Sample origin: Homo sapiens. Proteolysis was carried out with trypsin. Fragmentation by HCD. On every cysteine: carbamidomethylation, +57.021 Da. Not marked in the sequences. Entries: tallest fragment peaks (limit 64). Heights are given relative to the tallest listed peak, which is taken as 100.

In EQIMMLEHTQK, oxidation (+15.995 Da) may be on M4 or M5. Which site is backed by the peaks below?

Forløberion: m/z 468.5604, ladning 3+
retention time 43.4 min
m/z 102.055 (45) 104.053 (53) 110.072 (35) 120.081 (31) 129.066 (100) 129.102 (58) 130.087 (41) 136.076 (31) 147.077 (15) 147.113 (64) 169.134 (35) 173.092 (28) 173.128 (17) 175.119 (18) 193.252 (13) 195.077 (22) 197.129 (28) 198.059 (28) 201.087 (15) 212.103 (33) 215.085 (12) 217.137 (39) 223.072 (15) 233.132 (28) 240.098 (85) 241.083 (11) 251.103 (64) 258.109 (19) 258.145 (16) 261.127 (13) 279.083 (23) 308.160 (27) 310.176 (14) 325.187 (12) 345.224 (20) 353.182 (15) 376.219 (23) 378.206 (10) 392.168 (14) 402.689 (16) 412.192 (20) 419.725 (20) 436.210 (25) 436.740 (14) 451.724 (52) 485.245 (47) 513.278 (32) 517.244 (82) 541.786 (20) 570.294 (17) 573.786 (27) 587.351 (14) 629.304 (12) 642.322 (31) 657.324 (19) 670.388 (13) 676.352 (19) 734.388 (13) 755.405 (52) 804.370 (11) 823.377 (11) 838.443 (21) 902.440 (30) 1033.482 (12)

The residue carrying it is M5: EQIMM(ox)LEHTQK. Fits M5, not M4: y7^2 at 451.724 and y7 at 902.440.

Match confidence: 0.99
Interpreted peaks: y1 147.11; y3 376.22; y4 513.28; y5 642.32; y6 755.41; y6^2 378.21; y7 902.44; y7^2 451.72; y8 1033.48; y8^2 517.24; y9^2 573.79; b2 258.11; y1-H2O 129.10; y1-NH3 130.09; y2-NH3 258.15; y7-CH4SO 838.44; y7-CH4SO^2 419.73; y8-CH4SO^2 485.25; y9-CH4SO^2 541.79; y10-NH3^2 629.30; b2-H2O 240.10; b2-NH3 241.08; b3-H2O 353.18; a1 102.06; int(M(ox)L-CO) 233.13; int(M(ox)L) 261.13; int(MM(ox)) 279.08; int(IMM(ox)) 392.17; imm M 104.05; imm H 110.07